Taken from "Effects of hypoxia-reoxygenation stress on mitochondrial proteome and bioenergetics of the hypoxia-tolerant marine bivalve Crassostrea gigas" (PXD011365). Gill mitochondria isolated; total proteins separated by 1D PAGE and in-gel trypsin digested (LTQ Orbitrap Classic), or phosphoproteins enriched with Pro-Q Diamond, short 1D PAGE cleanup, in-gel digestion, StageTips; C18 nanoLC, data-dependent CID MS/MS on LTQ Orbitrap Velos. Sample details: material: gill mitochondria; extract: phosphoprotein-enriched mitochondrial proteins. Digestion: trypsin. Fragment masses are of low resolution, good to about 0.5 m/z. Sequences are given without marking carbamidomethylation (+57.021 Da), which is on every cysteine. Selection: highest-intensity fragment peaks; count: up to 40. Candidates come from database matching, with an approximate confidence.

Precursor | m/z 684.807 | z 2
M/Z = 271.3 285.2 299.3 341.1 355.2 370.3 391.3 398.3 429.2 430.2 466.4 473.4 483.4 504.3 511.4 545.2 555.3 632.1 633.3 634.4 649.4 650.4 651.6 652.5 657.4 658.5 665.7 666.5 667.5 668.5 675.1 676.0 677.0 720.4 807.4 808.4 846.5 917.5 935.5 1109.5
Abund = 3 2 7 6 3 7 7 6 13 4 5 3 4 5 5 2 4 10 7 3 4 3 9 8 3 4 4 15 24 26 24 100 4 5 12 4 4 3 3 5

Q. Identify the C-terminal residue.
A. Arginine, R.

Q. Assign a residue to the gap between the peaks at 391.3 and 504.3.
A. The match is leucine or isoleucine (L/I): gap 113.0, residue mass 113.1.

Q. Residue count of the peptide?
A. 12 residues in total.

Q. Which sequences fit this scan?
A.
1. QMSSQSSELSER [0.99]

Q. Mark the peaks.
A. 676.0: prec-H2O++; 807.4: y7+; 391.3: y3+; 1109.5: y10+; 504.3: y4+; 720.4: y6+; 555.3: y10++; 808.4: y7+ isotope; 649.4: b6+; 935.5: y8+; 917.5: y8-H2O+; 545.2: b5-NH3+

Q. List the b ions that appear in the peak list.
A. b6.

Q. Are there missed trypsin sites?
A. The peptide contains none.

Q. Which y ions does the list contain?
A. y3, y4, y6, y7, y8 and y10.